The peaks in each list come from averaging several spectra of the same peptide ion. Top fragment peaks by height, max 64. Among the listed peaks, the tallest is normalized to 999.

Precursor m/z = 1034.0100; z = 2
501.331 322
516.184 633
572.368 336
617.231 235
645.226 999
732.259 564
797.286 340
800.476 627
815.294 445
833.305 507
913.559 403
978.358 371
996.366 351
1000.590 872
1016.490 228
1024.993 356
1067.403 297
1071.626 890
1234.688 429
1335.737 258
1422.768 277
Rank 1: AEEDAESTYASIDLAAAIVK
Reliability: confident
PTMs: none | Elemental formula: C89H143N21O35 | Calculated mass: 2066.0055 Da | Bonds covered: 10 of 19 | Stretches of unproven order: A1-A5, D13-L14, A16-K20
Fragment matches: 501.33: y5 | 516.18: b5 | 572.37: y6 | 617.23: a6 | 645.23: b6 | 732.26: b7 | 800.48: y8 | 815.29: b8-H2O | 833.31: b8 | 913.56: y9 | 978.36: b9-H2O | 996.37: b9 | 1000.59: y10 | 1024.99: precursor-H2O^2 | 1067.40: b10 | 1071.63: y11 | 1234.69: y12 | 1335.74: y13 | 1422.77: y14

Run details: organism=Zea mays. Frag. method: CID.